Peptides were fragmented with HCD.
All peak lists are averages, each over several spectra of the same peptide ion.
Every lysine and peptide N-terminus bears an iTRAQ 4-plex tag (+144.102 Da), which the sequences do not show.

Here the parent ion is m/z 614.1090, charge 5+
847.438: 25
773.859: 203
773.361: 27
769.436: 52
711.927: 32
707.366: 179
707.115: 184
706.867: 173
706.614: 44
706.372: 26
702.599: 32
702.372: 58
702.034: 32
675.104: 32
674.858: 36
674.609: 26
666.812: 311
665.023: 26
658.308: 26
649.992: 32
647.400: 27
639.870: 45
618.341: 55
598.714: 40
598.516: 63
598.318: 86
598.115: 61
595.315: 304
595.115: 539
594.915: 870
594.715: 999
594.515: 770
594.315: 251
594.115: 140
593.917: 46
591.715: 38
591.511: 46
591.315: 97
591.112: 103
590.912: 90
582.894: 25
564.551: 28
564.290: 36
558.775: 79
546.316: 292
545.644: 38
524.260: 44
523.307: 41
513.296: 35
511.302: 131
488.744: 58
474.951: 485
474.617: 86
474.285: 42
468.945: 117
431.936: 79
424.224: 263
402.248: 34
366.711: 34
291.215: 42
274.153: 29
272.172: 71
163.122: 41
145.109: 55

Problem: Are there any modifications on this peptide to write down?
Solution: Yes, this peptide has phosphorylation on S8.

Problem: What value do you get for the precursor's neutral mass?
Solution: It is 3065.509 Da, since (m/z − 1.00728) × 5 gives that value.

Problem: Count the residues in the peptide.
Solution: Length: 20 residues.

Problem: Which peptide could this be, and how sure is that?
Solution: EGKEDEAS[+79.9663]TDVDEKPKETMK
Assignment confidence: 0.85
Next best: EGKEDEAST[+79.9663]DVDEKPKETMK (0.10)

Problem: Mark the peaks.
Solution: 594.715 p-H3PO4^5 M+1 | 594.915 p-H3PO4^5 M+2 | 594.515 p-H3PO4^5 | 595.115 p-H3PO4^5 M+3 | 474.951 y8+++ | 666.812 b10-H3PO4++ | 546.316 y10+++ | 424.224 b5++ | 773.859 b12-H3PO4++ | 511.302 y6++ | 558.775 b8-H3PO4++ | 431.936 y7+++ | 488.744 b6++ | 618.341 y12+++ | 145.109 tag ion | 769.436 y9++ | 524.260 b7++ | 291.215 y1 | 523.307 y3 | 513.296 y9+++ | 366.711 b4++ | 711.927 y8++ | 274.153 b1 | 647.400 y7++ | 847.438 b5

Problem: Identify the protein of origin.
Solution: Monocarboxylate transporter 1 (Slc16a1, P53986), residues 454 to 473.

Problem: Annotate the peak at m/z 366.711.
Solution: You are looking at b4++ at m/z 366.711, which corresponds to the first 4 residues (EGKE), charge 2+.

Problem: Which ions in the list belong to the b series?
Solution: b1, b4, b5, b6 and b7.

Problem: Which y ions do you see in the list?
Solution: y1, y3, y6, y7, y8, y9, y10 and y12.